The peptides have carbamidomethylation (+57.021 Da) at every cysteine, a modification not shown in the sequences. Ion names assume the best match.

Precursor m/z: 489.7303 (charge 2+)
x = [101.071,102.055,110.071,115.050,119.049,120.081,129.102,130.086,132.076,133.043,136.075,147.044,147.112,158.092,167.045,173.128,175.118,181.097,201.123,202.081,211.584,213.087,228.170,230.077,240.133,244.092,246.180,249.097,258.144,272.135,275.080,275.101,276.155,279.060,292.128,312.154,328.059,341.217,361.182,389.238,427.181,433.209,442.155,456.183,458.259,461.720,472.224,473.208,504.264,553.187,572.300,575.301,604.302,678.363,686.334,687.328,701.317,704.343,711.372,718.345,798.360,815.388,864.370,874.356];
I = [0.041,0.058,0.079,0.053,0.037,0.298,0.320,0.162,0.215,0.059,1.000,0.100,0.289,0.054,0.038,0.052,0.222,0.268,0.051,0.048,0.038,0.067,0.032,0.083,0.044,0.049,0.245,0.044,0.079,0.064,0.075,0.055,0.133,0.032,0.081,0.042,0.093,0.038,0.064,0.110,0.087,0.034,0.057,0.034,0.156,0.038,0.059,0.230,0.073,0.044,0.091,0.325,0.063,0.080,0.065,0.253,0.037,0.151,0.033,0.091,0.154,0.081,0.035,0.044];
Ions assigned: 101.071 (Imm-Q); 129.102 (y1-H2O); 130.086 (y1-NH3); 136.075 (Imm-Y); 147.112 (y1); 228.170 (y2-H2O); 246.180 (y2); 275.101 (b2-NH3); 292.128 (b2); 312.154 (int. PDV); 442.155 (int. DNPD); 458.259 (y4); 572.300 (y5); 687.328 (y6); 798.360 (y7-NH3); 815.388 (y7)
Call: YQDNPDVK
Posterior probability: 99%
Competing matches: nothing close
Modifications: none; Elemental formula: C42H63N11O16; Explained intensity: 42%; Cleavages seen: 6 of 7; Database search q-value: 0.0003; Neutral mass: 977.446 Da; Residues the ladder does not order: P5-D6

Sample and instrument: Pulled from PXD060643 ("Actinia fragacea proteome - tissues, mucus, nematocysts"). The specimen is from Actinia fragacea. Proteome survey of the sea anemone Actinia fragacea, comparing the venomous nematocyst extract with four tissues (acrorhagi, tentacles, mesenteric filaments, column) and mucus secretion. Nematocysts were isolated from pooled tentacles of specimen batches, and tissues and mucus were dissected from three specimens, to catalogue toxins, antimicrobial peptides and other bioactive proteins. Sample details: material: nematocysts; extract: SDT buffer protein extract, trypsin digest. Protein digestion was performed with trypsin. The data come from Q Exactive HF.